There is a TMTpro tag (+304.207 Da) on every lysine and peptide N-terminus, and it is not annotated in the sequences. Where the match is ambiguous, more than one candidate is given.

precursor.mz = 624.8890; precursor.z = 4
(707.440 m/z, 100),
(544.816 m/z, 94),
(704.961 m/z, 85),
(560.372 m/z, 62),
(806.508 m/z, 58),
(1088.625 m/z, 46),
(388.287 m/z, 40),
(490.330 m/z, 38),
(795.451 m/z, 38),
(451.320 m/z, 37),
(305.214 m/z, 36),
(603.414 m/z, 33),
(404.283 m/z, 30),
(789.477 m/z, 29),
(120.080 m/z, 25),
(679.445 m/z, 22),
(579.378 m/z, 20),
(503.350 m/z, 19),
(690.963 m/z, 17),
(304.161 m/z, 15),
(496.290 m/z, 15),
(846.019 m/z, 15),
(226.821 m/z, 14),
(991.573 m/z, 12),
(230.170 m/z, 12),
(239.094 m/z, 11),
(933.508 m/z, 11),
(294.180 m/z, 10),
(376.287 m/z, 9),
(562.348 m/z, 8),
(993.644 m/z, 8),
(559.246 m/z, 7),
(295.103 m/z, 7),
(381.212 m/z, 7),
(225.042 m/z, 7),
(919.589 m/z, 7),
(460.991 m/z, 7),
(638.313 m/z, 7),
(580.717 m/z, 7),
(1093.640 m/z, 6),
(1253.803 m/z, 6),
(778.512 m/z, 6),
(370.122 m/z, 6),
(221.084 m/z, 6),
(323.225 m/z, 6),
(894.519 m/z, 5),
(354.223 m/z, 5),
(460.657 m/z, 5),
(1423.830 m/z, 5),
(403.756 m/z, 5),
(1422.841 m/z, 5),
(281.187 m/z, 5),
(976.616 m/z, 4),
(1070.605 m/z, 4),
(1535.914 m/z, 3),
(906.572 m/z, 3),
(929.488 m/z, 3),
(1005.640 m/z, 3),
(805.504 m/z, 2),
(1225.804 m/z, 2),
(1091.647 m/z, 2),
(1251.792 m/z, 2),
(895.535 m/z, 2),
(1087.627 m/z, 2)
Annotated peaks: 707.440 is b4, 544.816 is y7++, 704.961 is b8++, 560.372 is b3, 806.508 is b5, 1088.625 is y7, 490.330 is internal GK, 795.451 is y4, 451.320 is y1, 305.214 is tag ion, 603.414 is internal LGK, 404.283 is b1, 789.477 is y9++, 120.080 is Imm-F, 679.445 is a4, 579.378 is y2, 503.350 is b2, 496.290 is y6++, 846.019 is y10++, 991.573 is y6, 294.180 is internal PPV, 376.287 is a1, 562.348 is y2-NH3, 381.212 is internal PPVS, 919.589 is b6, 638.313 is internal PPVSEQ, 778.512 is a5, 894.519 is y5, 976.616 is b7, 1070.605 is y7-H2O
Likeliest peptide: VVGFVLGKPPVSEQK
P(correct): 99%
Lower-ranked matches: nothing close
Molecular formula: C98[13C]21H197N21[15N]6O29 | Theoretical neutral mass: 2495.5297 Da | Share of listed intensity explained: 78% | Bond coverage: 13 of 14 | Measured neutral mass: 2495.527 Da

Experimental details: Enzyme used for proteolysis: trypsin. The instrument was Orbitrap Fusion Lumos.